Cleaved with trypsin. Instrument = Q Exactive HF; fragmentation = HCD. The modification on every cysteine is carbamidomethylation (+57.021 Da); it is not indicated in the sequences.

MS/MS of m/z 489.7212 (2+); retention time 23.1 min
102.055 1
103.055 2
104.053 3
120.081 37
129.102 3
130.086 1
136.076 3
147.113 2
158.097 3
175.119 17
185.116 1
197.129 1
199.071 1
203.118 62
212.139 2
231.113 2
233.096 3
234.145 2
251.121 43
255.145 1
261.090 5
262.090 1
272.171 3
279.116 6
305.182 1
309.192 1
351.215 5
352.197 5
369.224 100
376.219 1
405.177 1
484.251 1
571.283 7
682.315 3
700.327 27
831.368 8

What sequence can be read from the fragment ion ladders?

The precursor ion (m/z 489.7212, charge 2+) has a neutral mass of 977.428 Da.

From a start of water plus a proton (19.018), the y ions read from the C-terminal end:
y1 175.119: +156.101 = R
y2 272.171: +97.052 = P
y3 369.224: +97.053 = P
y4 484.251: +115.027 = D
y5 571.283: +87.032 = S
y6 700.327: +129.044 = E
y7 831.368: +131.041 = M
Step from the final y ion to the whole peptide (MH+): 147.07 = F

For the matched peptide, FMESDPPR, the calculated mass is 977.428 Da.

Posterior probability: 99%
Fragment assignments: {"Imm-E": 102.055, "Imm-M": 104.053, "Imm-F": 120.081, "y1": 175.119, "int. ME-28": 233.096, "a2": 251.121, "y2-17": 255.145, "int. ME": 261.090, "y2": 272.171, "b2": 279.116, "y3-18": 351.215, "y3-17": 352.197, "y3": 369.224, "y4": 484.251, "y5": 571.283, "y6-18": 682.315, "y6": 700.327, "y7": 831.368}